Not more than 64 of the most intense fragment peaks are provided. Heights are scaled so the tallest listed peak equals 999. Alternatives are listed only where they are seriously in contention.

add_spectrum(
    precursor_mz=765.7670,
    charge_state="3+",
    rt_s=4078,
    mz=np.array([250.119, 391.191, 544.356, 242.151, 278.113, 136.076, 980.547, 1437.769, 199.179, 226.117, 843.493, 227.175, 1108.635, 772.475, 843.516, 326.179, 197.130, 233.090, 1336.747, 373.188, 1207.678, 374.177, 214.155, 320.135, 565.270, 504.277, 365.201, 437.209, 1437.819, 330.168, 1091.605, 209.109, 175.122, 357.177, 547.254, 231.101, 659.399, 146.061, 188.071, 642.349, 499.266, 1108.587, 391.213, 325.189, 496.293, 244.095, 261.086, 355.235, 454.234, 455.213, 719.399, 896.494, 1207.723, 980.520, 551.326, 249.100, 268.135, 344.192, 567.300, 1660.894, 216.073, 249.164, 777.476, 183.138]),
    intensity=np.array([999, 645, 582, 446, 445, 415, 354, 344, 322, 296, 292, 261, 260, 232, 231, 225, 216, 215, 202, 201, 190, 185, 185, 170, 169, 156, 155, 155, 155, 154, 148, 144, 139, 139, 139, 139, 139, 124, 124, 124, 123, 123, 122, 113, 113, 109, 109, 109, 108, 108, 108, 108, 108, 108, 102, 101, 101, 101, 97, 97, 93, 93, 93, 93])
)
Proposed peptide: NYLIIQITEVQHAIDQLKR (secure, 99%)
Mods: none
Precursor error: +2.0 ppm
Cleavages seen: 12 of 18
Species: Mus musculus
Neutral mass: 2294.279 Da
Residues the ladder does not order: N1-Y2, I5-I7, I14-D15, Q16-K18
Assigned peaks:
136.076: immonium Y
175.122: y1
199.179: LI-CO internal
214.155: IQ-CO internal
227.175: LI internal
242.151: IQ internal
250.119: a2
261.086: b2-NH3
278.113: b2
330.168: TEV internal
355.235: IIQ internal
357.177: EVQ internal
373.188: b3-H2O
374.177: b3-NH3
391.191: b3
504.277: b4
544.356: y4
642.349: y5-NH3
719.399: y12 2+
772.475: y6
843.516: y7
896.494: y15 2+
980.547: y8
1091.605: y9-NH3
1108.635: y9
1207.678: y10
1336.747: y11
1437.769: y12
1660.894: y14-H2O

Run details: The sample was obtained from Mus musculus. Sample conditions: material: testis; genotype: pAcr-EGFP transgenic; extract: anti-GFP immunoprecipitation. For digestion, trypsin was used. For these measurements the instrument was TripleTOF 5600.